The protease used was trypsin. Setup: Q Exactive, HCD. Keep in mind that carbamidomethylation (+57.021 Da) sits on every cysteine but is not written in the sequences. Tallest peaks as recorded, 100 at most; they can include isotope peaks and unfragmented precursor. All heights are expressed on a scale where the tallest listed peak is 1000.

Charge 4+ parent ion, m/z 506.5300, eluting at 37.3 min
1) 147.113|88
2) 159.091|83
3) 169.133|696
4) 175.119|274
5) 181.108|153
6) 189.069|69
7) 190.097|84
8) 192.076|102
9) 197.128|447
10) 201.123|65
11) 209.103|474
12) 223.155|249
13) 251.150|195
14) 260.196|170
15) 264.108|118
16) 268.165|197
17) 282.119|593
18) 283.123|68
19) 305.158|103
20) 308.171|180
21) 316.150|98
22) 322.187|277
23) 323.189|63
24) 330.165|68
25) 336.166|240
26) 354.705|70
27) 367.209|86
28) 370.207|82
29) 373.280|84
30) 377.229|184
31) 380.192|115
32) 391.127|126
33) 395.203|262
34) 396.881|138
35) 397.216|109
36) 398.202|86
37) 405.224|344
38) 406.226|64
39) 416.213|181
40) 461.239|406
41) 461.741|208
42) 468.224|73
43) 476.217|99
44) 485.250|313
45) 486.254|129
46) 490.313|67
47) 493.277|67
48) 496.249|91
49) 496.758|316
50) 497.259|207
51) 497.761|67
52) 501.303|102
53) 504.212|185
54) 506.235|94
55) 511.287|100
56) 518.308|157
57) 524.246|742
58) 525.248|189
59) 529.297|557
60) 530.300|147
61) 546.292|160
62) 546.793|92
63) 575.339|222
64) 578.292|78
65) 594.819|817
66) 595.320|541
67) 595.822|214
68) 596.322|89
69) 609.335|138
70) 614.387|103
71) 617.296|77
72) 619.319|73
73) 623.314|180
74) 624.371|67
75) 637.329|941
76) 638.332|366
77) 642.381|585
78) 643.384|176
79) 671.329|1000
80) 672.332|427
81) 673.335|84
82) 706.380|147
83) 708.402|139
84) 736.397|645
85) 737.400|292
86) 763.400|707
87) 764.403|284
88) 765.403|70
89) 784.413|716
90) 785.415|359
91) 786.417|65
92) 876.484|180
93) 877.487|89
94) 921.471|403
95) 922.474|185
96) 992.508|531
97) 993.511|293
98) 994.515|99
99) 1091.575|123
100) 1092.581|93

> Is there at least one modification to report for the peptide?
None.

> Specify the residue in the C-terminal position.
Residue: arginine (R).

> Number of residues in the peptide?
Residue count: 17.

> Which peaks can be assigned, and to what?
| m/z | ion |
|---|---|
| 671.329 | y_4+ |
| 637.329 | b_6+ |
| 594.819 | y_9++ |
| 524.246 | b_5+ |
| 784.413 | y_5+ |
| 169.133 | int. VP-CO |
| 736.397 | b_7+ |
| 282.119 | b_3+ |
| 595.320 | y_9++ M+1 |
| 992.508 | y_7+ |
| 209.103 | int. AH |
| 197.128 | int. VP |
| 672.332 | y_4+ M+1 |
| 461.239 | y_6++ |
| 921.471 | y_6+ |
| 638.332 | b_6+ M+1 |
| 785.415 | y_5+ M+1 |
| 405.224 | int. PVAH |
| 496.758 | y_7++ |
| 485.250 | y_3+ |
| 993.511 | y_7+ M+1 |
| 737.400 | b_7+ M+1 |
| 322.187 | y_2+ |
| 175.119 | y_1+ |
| 395.203 | b_4+ |
| 223.155 | int. HI-CO |
| 336.166 | y_4++ |
| 595.822 | y_9++ M+2 |
| 461.741 | y_6++ M+1 |
| 497.259 | y_7++ M+1 |
| 268.165 | int. PVA |
| 251.150 | int. HI |
| 525.248 | b_5+ M+1 |
| 922.474 | y_6+ M+1 |
| 308.171 | int. GHI |
| 546.292 | y_8++ |
| 518.308 | int. PVAHI |
| 181.108 | int. AH-CO |
| 708.402 | a_7+ |
| 396.881 | y_9+++ |
| 609.335 | a_6+ |
| 486.254 | y_3+ M+1 |
| 1091.575 | y_8+ |
| 264.108 | b_3-H2O+ |
| 380.192 | int. HIE |
| 397.216 | y_9+++ M+1 |
| 305.158 | y_2-NH3+ |
| 994.515 | y_7+ M+2 |
| 1092.581 | y_8+ M+1 |
| 546.793 | y_8++ M+1 |
| 496.249 | a_5+ |
| 596.322 | y_9++ M+3 |
| 367.209 | a_4+ |
| 673.335 | y_4+ M+2 |
| 159.091 | immonium W |
| 619.319 | b_6-H2O+ |
| 468.224 | y_3-NH3+ |
| 283.123 | b_3+ M+1 |
| 497.761 | y_7++ M+2 |
| 493.277 | int. HIEL |
| 786.417 | y_5+ M+2 |
| 406.226 | int. PVAH M+1 |
| 323.189 | y_2+ M+1 |

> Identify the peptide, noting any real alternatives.
SGHIELVVPVAHIWYFR (0.99)